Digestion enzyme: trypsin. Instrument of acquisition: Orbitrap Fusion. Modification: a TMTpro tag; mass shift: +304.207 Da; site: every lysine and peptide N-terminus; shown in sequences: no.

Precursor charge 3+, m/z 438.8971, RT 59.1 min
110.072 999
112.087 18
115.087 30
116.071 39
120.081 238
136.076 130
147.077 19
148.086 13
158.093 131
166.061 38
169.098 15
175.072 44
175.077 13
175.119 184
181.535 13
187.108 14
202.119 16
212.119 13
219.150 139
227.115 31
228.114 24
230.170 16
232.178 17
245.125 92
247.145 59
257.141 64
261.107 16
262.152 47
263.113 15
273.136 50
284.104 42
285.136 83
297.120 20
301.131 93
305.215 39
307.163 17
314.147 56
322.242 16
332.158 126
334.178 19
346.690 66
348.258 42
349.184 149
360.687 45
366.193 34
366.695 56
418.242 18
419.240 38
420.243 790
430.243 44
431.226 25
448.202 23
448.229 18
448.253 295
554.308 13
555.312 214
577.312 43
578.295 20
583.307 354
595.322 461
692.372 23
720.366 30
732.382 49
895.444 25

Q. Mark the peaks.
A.
* 175.119 = y1
* 262.152 = y2
* 349.184 = y3
* 448.253 = y4
* 595.322 = y5
* 732.382 = y6
* 366.695 = y6 2+
* 895.444 = y7
* 448.229 = y7 2+
* 420.243 = b1
* 583.307 = b2
* 720.366 = b3
* 360.687 = b3 2+
* 158.093 = y1-NH3
* 245.125 = y2-NH3
* 332.158 = y3-NH3
* 430.243 = y4-H2O
* 431.226 = y4-NH3
* 577.312 = y5-H2O
* 578.295 = y5-NH3
* 555.312 = a2
* 692.372 = a3
* 147.077 = int(SS-CO)
* 169.098 = int(VS-H2O)
* 175.072 = int(SS)
* 187.108 = int(VS)
* 219.150 = int(FV-CO)
* 247.145 = int(FV)
* 257.141 = int(HF-CO)
* 273.136 = int(YH-CO)
* 285.136 = int(HF)
* 301.131 = int(YH)
* 334.178 = int(FVS)
* 448.202 = int(YHF)
* 110.072 = H immonium
* 112.087 = R-NH3 immonium
* 120.081 = F immonium
* 136.076 = Y immonium
* 305.215 = tag ion

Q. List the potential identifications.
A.
1. DYHFVSSR (high)

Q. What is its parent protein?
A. Disks large homolog 4 (Dlg4, Q62108), residues 579 to 586.

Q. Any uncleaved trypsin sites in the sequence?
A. Count: 0.